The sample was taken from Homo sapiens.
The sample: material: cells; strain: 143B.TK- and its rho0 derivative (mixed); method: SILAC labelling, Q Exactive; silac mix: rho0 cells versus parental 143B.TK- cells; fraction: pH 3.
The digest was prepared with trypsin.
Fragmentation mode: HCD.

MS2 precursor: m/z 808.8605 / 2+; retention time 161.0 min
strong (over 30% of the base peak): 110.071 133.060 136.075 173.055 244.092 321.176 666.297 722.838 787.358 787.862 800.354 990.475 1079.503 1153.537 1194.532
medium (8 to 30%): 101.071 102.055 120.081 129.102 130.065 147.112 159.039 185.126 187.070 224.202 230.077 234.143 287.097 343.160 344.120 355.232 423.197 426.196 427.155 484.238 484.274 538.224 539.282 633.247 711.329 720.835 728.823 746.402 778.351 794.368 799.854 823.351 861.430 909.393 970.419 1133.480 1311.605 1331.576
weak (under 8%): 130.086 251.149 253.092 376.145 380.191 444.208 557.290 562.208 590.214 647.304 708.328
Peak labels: 147.112: y1, 234.143: y2, 321.176: y3, 484.238: y4, 647.304: y5, 794.368: y6, 909.393: y7, 1079.503: y9, 1194.532: y10, 1331.576: y11, 666.297: y11(2+), 722.838: y12(2+), 173.055: b1, 423.197: b3, 538.224: b4, 708.328: b6, 823.351: b7, 970.419: b8, 1133.480: b9, 129.102: y1-H2O, 130.086: y1-NH3, 799.854: prec-H2O(2+), 800.354: prec-NH3(2+), 251.149: IH internal, 253.092: HD internal, 102.055: Imm-E, 110.071: Imm-H, 120.081: Imm-F, 136.075: Imm-Y
Candidate: [Carbamyl]-EIHDGLDFYYSSK, confident
PTMs: carbamylation on the N-terminus | Error: -5.6 ppm | Measured neutral mass: 1615.706 Da